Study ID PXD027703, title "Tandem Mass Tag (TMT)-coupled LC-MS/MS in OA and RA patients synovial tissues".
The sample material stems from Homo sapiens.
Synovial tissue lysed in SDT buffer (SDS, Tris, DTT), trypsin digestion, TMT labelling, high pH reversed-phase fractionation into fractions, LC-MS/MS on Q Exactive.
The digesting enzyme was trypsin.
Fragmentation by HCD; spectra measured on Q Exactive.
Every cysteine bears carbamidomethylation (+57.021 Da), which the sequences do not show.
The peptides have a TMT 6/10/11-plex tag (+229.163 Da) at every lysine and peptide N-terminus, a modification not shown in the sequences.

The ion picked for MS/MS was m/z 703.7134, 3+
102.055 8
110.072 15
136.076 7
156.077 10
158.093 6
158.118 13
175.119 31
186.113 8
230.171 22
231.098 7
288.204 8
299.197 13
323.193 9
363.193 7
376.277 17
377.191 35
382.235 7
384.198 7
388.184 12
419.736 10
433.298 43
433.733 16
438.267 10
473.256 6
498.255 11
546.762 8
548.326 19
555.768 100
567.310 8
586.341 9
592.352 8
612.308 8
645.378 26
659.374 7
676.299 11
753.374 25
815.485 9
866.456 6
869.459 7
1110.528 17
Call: AHEGEIEDLALGPDGK
Match probability: 99%
Modified residues: only the fixed ones | Monoisotopic mass: 2108.1155 Da | Precursor mass error: +1.3 ppm | Intensity explained: 68% | Taxon: Homo sapiens | Measured neutral mass: 2108.118 Da
Fragment annotation: 376.277 (y1), 433.298 (y2), 548.326 (y3), 645.378 (y4), 323.193 (y4^2), 815.485 (y6), 438.267 (b2), 567.310 (b3), 753.374 (b5), 377.191 (b5^2), 866.456 (b6), 433.733 (b6^2), 498.255 (b7^2), 1110.528 (b8), 555.768 (b8^2), 612.308 (b9^2), 546.762 (b8-H2O^2), 102.055 (imm. E), 110.072 (imm. H), 230.171 (tag ion)